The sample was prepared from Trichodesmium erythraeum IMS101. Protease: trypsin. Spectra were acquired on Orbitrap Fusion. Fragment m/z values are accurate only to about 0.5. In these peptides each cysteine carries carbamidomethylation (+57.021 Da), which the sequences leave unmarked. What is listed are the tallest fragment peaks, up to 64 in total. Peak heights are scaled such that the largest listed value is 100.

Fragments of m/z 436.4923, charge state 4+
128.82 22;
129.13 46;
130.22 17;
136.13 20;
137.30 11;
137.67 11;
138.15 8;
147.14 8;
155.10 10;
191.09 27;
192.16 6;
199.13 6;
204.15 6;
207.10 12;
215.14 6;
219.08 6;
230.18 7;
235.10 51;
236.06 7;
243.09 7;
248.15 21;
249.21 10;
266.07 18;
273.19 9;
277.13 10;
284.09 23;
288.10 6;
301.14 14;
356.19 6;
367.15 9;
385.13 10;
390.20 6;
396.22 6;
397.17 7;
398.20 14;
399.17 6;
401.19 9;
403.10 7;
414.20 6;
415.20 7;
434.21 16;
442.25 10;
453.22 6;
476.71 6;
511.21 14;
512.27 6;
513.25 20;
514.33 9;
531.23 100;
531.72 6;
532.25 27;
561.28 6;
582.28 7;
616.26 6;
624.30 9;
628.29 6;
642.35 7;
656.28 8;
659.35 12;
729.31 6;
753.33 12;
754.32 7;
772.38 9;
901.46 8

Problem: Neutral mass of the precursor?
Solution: 1741.940 Da, i.e. (m/z − 1.00728) × 4.

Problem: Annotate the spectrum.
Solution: y1 147.14, y2 248.15, y4 434.21, y5 531.23, y6 659.35, y7 772.38, y8 901.46, b2 219.08, b4 453.22, b5 616.26, b6 729.31, y1-H2O 129.13, y2-H2O 230.18, y5-H2O 513.25, y6-NH3 642.35, y8-H2O++ 442.25, a2 191.09, a3 288.10, imm Y 136.13

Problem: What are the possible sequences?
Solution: FAPHYLLELKPGETK 0.99

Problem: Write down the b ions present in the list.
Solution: b2, b4, b5 and b6.

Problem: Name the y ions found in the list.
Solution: y1, y2, y4, y5, y6, y7 and y8.